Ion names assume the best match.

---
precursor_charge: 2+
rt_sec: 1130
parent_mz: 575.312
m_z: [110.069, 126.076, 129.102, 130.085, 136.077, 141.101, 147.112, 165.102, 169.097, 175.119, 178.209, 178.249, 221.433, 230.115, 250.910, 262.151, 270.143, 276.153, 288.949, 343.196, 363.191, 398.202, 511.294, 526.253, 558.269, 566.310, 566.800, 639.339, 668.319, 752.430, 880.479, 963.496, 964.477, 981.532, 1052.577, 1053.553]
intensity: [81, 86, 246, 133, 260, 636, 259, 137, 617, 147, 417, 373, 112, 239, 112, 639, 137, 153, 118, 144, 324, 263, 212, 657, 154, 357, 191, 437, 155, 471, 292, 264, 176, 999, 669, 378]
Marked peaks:
y(1) +K 147.112
y(2) +E 276.153
y(3) +S 363.191
y(4) +Y 526.253
y(5) +I 639.339
y(6) +I 752.430
y(7) +Q 880.479
y(8) +T 981.532
y(9) +A 1052.577
b(2) +PA 169.097
b(3) +T 270.143
b(4) +Q 398.202
b(5) +I 511.294
y(1)-H2O 129.102
y(1)-NH3 130.085
y(8)-H2O 963.496
a(2) 141.101
precursor-H2O²⁺ 566.310
precursor-NH3²⁺ 566.800
int TQ 230.115
int TQI 343.196
immonium Y 136.077
First choice: PATQIIYSEK [confident, 99%]
PTMs: none; Elemental formula: C52H84N12O17; Backbone bonds with an ion: 9 of 9; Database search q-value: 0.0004; Protein match: Uncharacterized protein (I4F81_011538, A0ACC3CFM5); Order not fixed by the main ion series: none

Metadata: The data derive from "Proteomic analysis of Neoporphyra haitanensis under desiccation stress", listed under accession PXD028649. Sampled organism(s): Pyropia haitanensis. Recorded for this sample: material: thalli; treatment: hydrated (control). The proteins had been digested by trypsin. MS instrument: Orbitrap Fusion Lumos | fragmentation: HCD.